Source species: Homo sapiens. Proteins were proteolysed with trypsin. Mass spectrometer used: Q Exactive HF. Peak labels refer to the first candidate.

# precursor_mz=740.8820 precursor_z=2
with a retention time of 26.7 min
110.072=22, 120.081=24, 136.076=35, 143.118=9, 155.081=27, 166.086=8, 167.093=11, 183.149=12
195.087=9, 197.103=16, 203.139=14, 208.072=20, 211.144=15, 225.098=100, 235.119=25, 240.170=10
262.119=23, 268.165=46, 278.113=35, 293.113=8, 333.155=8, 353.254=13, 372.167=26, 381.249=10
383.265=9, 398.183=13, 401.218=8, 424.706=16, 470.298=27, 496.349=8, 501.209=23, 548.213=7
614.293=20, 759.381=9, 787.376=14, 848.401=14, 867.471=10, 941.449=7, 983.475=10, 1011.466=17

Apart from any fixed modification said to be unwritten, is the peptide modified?
No, none to report.

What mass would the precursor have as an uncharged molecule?
First m/z − 1.00728, then × 2: 1479.749 Da.

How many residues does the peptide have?
13 residues in total.

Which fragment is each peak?
203.14	y2+
470.30	y5+
867.47	y8+
225.10	b2+
372.17	b3+
501.21	b4+
614.29	b5+
848.40	b7+
424.71	b7++
1011.47	b8+
197.10	a2+
983.48	a8+
155.08	int. PG
183.15	int. LP-CO
211.14	int. LP
235.12	int. PH
268.17	int. PGL
381.25	int. PGLL
398.18	int. PHY
110.07	H immonium
120.08	F immonium
136.08	Y immonium

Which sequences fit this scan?
SHFELPHYPGLLA (confidence 0.99)

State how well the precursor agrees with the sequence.
Expected m/z 740.8828; deviation -1.1 ppm.

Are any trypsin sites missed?
Zero missed sites.

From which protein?
Mucin-7 (MUC7, Q8TAX7), residues 41 to 53.